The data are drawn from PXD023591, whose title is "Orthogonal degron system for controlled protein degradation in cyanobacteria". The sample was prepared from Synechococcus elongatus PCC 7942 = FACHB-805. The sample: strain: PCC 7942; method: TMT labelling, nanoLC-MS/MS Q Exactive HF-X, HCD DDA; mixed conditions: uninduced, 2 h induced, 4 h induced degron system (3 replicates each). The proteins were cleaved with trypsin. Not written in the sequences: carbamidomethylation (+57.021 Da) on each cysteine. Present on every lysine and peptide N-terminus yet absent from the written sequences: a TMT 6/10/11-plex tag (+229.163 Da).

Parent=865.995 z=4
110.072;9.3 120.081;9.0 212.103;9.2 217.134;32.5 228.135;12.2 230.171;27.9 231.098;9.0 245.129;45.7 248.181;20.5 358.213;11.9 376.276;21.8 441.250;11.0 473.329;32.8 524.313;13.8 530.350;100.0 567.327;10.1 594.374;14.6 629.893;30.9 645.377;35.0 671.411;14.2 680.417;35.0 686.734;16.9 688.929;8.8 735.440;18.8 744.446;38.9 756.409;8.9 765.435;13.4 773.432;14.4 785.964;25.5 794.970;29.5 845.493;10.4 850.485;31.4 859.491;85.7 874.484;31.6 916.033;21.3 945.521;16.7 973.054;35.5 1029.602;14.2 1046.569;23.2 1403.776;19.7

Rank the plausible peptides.
AKIELSSATQTEINLPFITATQDGPK
How sure: 99%

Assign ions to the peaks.
ion	m/z
immonium F	120.081
PF-CO internal	217.134
IN internal	228.135
tag ion	230.171
TE internal	231.098
PF internal	245.129
LPF internal	358.213
y1	376.276
y2	473.329
y3	530.350
b7²⁺	594.374
b8²⁺	629.893
y4	645.377
b9-H2O²⁺	671.411
b9²⁺	680.417
b10-H2O²⁺	735.440
b10²⁺	744.446
y5-NH3	756.409
y5	773.432
b11-H2O²⁺	785.964
b11²⁺	794.970
b12-H2O²⁺	850.485
b12²⁺	859.491
y6	874.484
b13²⁺	916.033
y7	945.521
b14²⁺	973.054
b15²⁺	1029.602
y8	1046.569
y11	1403.776

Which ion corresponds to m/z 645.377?
The ion observed at m/z 645.377 is y4. It represents the last 4 residues (DGPK), charge 1+.

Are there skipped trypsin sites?
1; cleavage was missed after K2.

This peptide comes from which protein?
Chaperone protein dnaK2 (dnaK2, P50021), residues 263 to 288 (not unique: other genes encoding it, 2).